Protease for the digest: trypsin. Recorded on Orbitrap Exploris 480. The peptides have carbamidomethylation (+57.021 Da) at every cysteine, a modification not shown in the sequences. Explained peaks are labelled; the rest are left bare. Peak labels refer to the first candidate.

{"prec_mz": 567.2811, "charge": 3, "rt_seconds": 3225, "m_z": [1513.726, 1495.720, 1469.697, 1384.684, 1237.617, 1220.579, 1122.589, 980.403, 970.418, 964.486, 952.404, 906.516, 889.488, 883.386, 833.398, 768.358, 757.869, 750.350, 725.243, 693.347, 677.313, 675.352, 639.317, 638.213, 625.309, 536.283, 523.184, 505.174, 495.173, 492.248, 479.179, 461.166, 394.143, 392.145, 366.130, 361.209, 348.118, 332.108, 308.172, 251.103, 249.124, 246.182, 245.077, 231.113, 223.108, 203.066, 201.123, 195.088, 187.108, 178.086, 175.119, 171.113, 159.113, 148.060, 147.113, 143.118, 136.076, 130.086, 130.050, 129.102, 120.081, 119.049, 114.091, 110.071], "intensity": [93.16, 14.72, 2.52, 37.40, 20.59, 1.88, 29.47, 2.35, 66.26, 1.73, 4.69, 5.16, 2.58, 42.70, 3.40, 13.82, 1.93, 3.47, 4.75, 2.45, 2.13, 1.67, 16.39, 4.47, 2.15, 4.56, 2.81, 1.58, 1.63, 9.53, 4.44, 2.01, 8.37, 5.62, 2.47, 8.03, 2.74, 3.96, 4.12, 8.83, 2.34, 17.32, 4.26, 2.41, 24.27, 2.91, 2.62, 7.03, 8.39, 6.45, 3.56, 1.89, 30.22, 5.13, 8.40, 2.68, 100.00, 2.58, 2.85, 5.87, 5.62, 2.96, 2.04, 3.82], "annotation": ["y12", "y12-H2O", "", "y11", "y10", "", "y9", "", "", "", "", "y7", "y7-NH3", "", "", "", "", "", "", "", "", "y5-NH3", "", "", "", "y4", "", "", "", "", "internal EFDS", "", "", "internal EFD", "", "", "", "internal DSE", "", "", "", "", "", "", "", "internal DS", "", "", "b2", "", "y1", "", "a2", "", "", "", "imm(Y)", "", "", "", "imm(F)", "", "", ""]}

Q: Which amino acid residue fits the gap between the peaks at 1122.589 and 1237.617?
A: The gap is 115.028, which matches aspartate (D), residue mass 115.027.

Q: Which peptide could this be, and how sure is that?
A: {"SVEFDSETLRPTYR": "99%"}

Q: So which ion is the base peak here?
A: That peak, m/z 136.076, is imm(Y): the immonium ion of tyrosine.

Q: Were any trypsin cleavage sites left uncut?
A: Missed sites: 0.